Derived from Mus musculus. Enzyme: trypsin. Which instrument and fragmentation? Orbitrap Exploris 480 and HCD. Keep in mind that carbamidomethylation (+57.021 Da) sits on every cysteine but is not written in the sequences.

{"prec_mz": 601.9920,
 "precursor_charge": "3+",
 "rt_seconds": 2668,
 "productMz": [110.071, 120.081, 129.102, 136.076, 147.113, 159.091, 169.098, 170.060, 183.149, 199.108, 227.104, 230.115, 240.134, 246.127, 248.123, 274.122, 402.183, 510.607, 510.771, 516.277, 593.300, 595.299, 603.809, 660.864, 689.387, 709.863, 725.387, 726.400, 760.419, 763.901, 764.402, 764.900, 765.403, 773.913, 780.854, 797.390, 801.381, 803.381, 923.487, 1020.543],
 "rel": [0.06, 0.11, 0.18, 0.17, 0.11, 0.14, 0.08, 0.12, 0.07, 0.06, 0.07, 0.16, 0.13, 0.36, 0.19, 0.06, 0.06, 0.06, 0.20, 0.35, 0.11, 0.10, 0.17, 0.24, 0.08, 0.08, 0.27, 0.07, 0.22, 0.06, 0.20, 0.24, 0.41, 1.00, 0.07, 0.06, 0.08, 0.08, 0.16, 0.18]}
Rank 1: GSLPEFYYRPPRPPK 0.90
PTMs: none
Molecular formula: C86H126N22O21
Precursor error: +4.1 ppm
Share of listed intensity explained: 50%
Bond coverage: 4 of 14
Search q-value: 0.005
Taxon: Mus musculus
Measured neutral mass: 1802.954 Da
Fragment annotation: 773.913 is y12^2+ | 765.403 is y12-NH3^2+ | 516.277 is y12^3+ | 725.387 is y11^2+ | 660.864 is y10^2+ | 764.900 is y12-H2O^2+ | 129.102 is y1-H2O | 136.076 is immonium Y | 240.134 is b3-H2O | 120.081 is immonium F | 147.113 is y1 | 227.104 is int. PE | 199.108 is int. PE-CO